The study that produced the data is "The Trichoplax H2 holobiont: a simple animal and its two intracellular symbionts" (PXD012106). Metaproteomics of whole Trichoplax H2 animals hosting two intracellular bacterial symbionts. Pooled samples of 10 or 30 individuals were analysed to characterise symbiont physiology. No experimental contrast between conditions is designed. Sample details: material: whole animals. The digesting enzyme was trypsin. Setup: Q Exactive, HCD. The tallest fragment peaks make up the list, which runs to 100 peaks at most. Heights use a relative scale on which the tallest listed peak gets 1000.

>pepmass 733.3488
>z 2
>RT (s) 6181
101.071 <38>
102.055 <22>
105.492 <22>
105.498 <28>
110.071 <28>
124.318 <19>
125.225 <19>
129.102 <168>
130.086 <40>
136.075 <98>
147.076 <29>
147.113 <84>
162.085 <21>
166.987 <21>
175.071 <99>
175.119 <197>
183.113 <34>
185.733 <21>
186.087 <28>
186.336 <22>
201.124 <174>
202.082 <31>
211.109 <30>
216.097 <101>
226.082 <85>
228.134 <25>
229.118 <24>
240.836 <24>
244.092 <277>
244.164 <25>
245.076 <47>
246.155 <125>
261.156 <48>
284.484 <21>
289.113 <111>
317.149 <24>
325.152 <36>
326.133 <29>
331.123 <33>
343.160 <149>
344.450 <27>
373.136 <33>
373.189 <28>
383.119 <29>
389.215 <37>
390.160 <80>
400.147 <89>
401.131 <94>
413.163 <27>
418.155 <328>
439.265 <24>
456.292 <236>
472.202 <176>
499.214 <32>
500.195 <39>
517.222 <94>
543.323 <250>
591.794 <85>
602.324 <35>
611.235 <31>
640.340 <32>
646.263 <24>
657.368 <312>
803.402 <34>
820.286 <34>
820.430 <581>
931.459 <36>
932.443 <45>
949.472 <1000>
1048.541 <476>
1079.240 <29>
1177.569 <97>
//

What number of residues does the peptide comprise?
Peptide length = 13 residues.

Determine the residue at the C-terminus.
Arginine, i.e. R.

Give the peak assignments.
y(1)	175.119
y(2)	246.155
y(4)	456.292
y(5)	543.323
y(6)	657.368
y(7)	820.430
y(8)	949.472
y(9)	1048.541
y(10)	1177.569
b(2)	175.071
b(3)	289.113
b(4)	418.155
b(5)	517.222
b(6)	646.263
y(4)-NH3	439.265
y(6)-NH3	640.340
y(7)-NH3	803.402
y(8)-H2O	931.459
y(8)-NH3	932.443
b(4)-H2O	400.147
b(4)-NH3	401.131
b(5)-H2O	499.214
b(5)-NH3	500.195
a(2)	147.076
a(4)	390.160
internal EV-CO	201.124
internal SN	202.082
internal EV-H2O	211.109
internal NE-CO	216.097
internal NE-H2O	226.082
internal EV	229.118
internal NE	244.092
internal NEV-H2O	325.152
internal SNE	331.123
internal NEV	343.160
internal NEVE	472.202
E immonium	102.055
Y immonium	136.075

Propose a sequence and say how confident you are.
SSNEVEYNSPIAR, probability 99%

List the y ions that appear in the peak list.
y1, y2, y4, y5, y6, y7, y8, y9 and y10.